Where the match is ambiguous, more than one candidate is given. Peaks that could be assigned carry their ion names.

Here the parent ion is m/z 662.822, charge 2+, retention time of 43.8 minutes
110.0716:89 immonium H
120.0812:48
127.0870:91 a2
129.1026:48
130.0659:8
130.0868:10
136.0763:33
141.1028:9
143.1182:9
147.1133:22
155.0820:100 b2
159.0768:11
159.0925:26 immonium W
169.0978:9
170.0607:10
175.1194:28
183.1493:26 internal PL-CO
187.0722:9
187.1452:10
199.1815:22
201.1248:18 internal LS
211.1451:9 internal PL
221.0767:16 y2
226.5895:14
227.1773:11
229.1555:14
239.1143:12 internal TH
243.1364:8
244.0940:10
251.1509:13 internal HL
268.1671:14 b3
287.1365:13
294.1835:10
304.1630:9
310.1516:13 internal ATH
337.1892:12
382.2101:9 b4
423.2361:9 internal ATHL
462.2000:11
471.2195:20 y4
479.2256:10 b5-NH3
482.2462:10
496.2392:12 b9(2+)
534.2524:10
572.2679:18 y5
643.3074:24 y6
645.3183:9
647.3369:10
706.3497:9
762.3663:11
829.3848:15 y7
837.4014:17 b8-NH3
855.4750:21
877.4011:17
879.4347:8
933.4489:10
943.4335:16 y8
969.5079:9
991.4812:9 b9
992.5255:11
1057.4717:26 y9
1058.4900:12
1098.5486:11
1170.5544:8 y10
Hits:
1) GPLNNWATHLSD (confidence 0.99)
Modifications: none
Theoretical neutral mass: 1323.6208 Da
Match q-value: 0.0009

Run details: The sample was prepared from Arabidopsis thaliana. The enzyme used for digestion was trypsin. Fragmentation was carried out by HCD, with Orbitrap Exploris 240 as the instrument.